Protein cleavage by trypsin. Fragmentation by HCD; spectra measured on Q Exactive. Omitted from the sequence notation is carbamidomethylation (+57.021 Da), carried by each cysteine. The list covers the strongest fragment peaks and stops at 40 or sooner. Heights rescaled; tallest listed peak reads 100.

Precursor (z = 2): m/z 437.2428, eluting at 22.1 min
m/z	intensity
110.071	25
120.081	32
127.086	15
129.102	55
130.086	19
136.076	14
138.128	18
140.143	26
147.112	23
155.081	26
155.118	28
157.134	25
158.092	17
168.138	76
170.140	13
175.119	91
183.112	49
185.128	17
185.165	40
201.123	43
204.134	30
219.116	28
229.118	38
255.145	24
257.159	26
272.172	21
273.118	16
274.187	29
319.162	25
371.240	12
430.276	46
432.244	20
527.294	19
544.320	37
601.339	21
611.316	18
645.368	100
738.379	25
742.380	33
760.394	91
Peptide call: IDTNGVVR [0.99]
PTMs: none
Molecular formula: C36H64N12O13
Intensity explained: 45%
Bond coverage: 6 of 7
Precursor neutral mass: 872.471 Da
Cleavage: one end was not made by the enzyme
Ions assigned:
ion	m/z
y1	175.119
y2	274.187
y4	430.276
y5	544.320
y6	645.368
y7	760.394
b2	229.118
y1-NH3	158.092
y2-NH3	257.159
y5-NH3	527.294
y7-H2O	742.380
a2	201.123
internal TNG	273.118